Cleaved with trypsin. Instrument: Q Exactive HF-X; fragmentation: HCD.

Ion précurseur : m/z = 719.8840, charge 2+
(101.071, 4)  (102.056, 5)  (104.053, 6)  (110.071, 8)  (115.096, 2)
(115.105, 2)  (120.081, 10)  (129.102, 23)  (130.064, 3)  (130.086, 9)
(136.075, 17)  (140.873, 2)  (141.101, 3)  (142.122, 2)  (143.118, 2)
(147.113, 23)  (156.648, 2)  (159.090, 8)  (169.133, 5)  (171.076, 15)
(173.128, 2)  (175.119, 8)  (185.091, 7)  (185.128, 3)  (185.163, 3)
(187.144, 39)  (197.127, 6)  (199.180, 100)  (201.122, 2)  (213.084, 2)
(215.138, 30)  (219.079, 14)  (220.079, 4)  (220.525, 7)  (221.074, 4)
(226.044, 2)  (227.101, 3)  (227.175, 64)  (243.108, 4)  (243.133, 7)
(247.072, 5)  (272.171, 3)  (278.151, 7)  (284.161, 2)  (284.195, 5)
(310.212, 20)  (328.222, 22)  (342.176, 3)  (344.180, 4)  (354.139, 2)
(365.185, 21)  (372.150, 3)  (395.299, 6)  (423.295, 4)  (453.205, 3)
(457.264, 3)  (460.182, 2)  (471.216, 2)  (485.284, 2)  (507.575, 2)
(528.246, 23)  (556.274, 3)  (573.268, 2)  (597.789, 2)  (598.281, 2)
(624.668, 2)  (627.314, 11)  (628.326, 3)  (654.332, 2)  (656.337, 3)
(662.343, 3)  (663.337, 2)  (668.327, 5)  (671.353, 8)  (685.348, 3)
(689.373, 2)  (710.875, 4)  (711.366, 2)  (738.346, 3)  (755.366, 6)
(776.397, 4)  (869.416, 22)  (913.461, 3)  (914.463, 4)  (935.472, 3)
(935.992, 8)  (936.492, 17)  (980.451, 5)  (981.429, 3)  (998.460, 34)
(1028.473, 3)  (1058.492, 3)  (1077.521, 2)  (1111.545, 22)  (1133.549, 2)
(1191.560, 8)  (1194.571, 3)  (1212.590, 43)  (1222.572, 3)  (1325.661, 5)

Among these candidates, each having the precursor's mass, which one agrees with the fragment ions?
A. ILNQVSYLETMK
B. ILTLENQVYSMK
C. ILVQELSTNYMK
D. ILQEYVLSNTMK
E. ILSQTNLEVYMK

Choose B, ILTLENQVYSMK.

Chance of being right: 0.99
Peak assignments:
imm(Q) 101.071
imm(E) 102.056
imm(M) 104.053
y1-H2O 129.102
y1-NH3 130.086
imm(Y) 136.075
y1 147.113
int. LT-CO 187.144
int. LT-H2O 197.127
a2 199.180
int. LT 215.138
int. SM 219.079
b2 227.175
int. NQ 243.108
int. LE 243.133
y2 278.151
b3-H2O 310.212
b3 328.222
int. NQV 342.176
int. TLE 344.180
int. ENQ-H2O 354.139
y3 365.185
int. ENQ 372.150
b4-H2O 423.295
int. LTLE 457.264
int. ENQV 471.216
y4 528.246
y9²⁺ 556.274
y10-H2O²⁺ 597.789
y10-NH3²⁺ 598.281
y5 627.314
y11-H2O²⁺ 654.332
y11²⁺ 663.337
prec-H2O²⁺ 710.875
prec-NH3²⁺ 711.366
y6-NH3 738.346
y6 755.366
y7 869.416
y8-H2O 980.451
y8-NH3 981.429
y8 998.460
y9 1111.545
y10-H2O 1194.571
y10 1212.590
y11 1325.661